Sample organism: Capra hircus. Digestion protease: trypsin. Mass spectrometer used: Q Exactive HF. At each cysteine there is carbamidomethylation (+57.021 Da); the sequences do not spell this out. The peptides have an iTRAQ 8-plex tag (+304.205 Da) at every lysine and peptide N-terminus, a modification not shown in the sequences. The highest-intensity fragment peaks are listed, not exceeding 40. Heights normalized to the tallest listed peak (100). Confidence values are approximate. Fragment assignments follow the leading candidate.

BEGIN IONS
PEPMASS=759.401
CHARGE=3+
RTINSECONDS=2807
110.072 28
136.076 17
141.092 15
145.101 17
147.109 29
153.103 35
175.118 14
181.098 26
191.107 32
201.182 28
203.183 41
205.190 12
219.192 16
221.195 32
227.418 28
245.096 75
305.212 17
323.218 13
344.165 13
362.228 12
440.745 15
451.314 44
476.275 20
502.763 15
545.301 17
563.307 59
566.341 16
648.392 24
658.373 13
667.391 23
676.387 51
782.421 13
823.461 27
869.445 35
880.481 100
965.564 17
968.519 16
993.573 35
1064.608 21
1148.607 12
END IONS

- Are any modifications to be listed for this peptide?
  Yes, list oxidation on M10.

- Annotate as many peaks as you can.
  451.314 -> y1 +K, 566.341 -> y2 +D, 667.391 -> y3 +T, 782.421 -> y4 +D, 869.445 -> y5 +S, 968.519 -> y6 +V, 362.228 -> b1 +G, 476.275 -> b2 +N, 563.307 -> b3 +S, 676.387 -> b4 +I, 823.461 -> b5 +F, 880.481 -> b6 +G, 993.573 -> b7 +L, 1064.608 -> b8 +A, 1148.607 -> y8-CH4SO, 545.301 -> b3-H2O, 658.373 -> b4-H2O, 648.392 -> a4, 965.564 -> a7, 245.096 -> int. PM(ox), 344.165 -> int. PM(ox)V, 305.212 -> cleaved tag

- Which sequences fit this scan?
  GNSIFGLAPM(ox)VSDTDK
Estimated confidence: confident, 99%